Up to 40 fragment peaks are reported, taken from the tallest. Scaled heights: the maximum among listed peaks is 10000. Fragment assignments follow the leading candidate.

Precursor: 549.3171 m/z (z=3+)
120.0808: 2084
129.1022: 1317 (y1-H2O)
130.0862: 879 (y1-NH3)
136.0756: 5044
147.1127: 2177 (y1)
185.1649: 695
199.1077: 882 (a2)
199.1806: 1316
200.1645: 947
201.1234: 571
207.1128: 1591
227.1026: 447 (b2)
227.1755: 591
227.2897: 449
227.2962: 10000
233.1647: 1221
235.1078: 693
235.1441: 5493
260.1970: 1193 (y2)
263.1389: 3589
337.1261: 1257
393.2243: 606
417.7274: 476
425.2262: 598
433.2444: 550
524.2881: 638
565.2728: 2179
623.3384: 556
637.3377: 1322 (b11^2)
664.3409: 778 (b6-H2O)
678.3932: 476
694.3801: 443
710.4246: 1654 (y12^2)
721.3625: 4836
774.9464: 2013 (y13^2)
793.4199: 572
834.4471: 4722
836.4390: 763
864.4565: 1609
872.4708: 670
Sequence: PEALRDLLNNHILK, good
Formula: C73H124N22O21 | Monoisotopic mass: 1644.9311 Da | Explained intensity: 19% | Backbone bonds with an ion: 5 of 13 | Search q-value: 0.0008 | Taxon: Homo sapiens | Residues whose order the peaks leave open: A3-H11

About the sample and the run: Sample organism: Homo sapiens. The peptides result from digestion with trypsin. Peptides were fragmented with HCD and the spectra were recorded on Orbitrap Exploris 480.